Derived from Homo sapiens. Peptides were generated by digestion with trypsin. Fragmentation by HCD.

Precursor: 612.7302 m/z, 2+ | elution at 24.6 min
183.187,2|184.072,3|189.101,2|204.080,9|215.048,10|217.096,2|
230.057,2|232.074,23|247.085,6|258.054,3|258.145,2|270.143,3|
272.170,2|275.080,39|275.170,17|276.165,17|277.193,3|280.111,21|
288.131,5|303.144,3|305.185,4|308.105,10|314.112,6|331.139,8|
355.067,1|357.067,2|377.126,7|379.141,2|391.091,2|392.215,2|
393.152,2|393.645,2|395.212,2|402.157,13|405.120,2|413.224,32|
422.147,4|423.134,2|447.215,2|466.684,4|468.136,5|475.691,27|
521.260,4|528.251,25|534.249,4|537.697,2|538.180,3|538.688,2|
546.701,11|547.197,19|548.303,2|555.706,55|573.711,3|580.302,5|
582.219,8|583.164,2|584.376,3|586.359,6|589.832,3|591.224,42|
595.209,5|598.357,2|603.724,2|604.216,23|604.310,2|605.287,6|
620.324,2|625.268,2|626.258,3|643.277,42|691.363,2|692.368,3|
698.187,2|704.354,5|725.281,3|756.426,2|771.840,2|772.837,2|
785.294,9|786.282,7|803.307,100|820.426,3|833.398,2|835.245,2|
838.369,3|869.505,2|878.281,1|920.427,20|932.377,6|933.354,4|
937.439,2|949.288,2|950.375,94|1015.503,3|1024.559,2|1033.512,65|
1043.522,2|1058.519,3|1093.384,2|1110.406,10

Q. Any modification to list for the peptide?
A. Yes, as follows: carbamylation on the N-terminus, carbamidomethylation on C2 and carbamidomethylation on C4.

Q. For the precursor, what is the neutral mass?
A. Neutral mass: 1223.446 Da; formula: (m/z − 1.00728) × 2.

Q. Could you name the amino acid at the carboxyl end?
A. Arginine, i.e. R.

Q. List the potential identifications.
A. [Carbamyl]-AC[Carbamidomethyl]FC[Carbamidomethyl]DDHTR
Match confidence: secure, 99%

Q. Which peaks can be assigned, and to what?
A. a2 at 247.085 | b2 at 275.080 | y2 at 276.165 | int C[Carbamidomethyl]F-CO at 280.111 | int C[Carbamidomethyl]F at 308.105 | int C[Carbamidomethyl]DD at 391.091 | y6-H2O²⁺ at 393.152 | y6-NH3²⁺ at 393.645 | y3-H2O at 395.212 | y6²⁺ at 402.157 | y3 at 413.224 | b3 at 422.147 | int FC[Carbamidomethyl]D at 423.134 | y7-H2O²⁺ at 466.684 | int C[Carbamidomethyl]FC[Carbamidomethyl] at 468.136 | y7²⁺ at 475.691 | y4 at 528.251 | y8-H2O²⁺ at 546.701 | y8-NH3²⁺ at 547.197 | y8²⁺ at 555.706 | int C[Carbamidomethyl]FC[Carbamidomethyl]D at 583.164 | prec-H2O²⁺ at 603.724 | prec-NH3²⁺ at 604.216 | y5-H2O at 625.268 | y5 at 643.277 | y6-H2O at 785.294 | y6-NH3 at 786.282 | y6 at 803.307 | y7-NH3 at 933.354 | b7 at 949.288 | y7 at 950.375 | y8-NH3 at 1093.384 | y8 at 1110.406